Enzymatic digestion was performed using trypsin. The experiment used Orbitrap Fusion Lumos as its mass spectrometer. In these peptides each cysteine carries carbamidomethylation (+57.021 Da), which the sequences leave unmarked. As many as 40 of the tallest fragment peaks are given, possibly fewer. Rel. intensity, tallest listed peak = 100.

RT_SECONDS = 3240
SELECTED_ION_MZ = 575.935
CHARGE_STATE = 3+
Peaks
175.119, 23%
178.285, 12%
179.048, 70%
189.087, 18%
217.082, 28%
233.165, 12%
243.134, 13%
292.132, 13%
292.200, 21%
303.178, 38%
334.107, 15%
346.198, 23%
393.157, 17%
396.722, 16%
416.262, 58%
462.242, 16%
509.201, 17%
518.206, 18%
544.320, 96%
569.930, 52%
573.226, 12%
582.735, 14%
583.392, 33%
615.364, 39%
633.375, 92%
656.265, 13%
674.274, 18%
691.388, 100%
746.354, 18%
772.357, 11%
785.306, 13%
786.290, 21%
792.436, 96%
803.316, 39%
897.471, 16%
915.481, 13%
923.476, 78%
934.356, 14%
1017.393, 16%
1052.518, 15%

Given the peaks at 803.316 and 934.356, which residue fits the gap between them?
The two peaks differ by 131.040; this matches methionine (M), residue mass 131.040.

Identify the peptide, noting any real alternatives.
SEQNNTEMTFQIQR
Estimated probability: 99%
Alternative assignments: -

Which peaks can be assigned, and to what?
y1+ 175.119
a2+ 189.087
b2+ 217.082
y2+ 303.178
y5++ 346.198
y6++ 396.722
y3+ 416.262
y7++ 462.242
y4+ 544.320
prec-H2O+++ 569.930
b5+ 573.226
b6-H2O+ 656.265
b6+ 674.274
y5+ 691.388
y12-H2O++ 746.354
b7-H2O+ 785.306
b7-NH3+ 786.290
y6+ 792.436
b7+ 803.316
y7+ 923.476
b8+ 934.356
b9-H2O+ 1017.393
y8+ 1052.518